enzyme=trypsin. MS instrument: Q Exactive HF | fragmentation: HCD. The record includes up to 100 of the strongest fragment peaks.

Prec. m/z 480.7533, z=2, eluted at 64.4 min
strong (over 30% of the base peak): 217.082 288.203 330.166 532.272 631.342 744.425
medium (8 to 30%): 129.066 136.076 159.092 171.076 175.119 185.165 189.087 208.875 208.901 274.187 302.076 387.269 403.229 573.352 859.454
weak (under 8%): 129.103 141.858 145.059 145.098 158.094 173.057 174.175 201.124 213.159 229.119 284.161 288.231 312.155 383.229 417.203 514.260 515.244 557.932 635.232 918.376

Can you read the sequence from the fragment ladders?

For the precursor at m/z 480.7533 in charge state 2+, the neutral mass is 959.492 Da.

The y-ion series, read from the C-terminus, with a start of 19.018 (water plus a proton):
y1 175.119: +156.101 = R
y2 288.203: +113.084 = L/I
y3 403.229: +115.026 = D
y4 532.272: +129.043 = E
y5 631.342: +99.070 = V
y6 744.425: +113.083 = L/I
y7 859.454: +115.029 = D
From the last y ion to the whole peptide (MH+): 101.05 = T

b series, N-terminal residue first, counted from a proton (1.007):
b2 217.082: +216.075 = a gap that could be D + T, or E + S
b3 330.166: +113.084 = L/I

Match: TDLVEDLR, calculated mass 959.492 Da. Telling L from I takes more than these masses.

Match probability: 99%
Peak labels: 288.203 = y2 | 631.342 = y5 | 744.425 = y6 | 217.082 = b2 | 532.272 = y4 | 330.166 = b3 | 189.087 = a2 | 403.229 = y3 | 175.119 = y1 | 859.454 = y7 | 185.165 = LV-28 internal | 213.159 = LV internal | 201.124 = DL-28 internal | 312.155 = b3-18 | 229.119 = DL internal | 514.260 = y4-18 | 515.244 = y4-17 | 158.094 = y1-17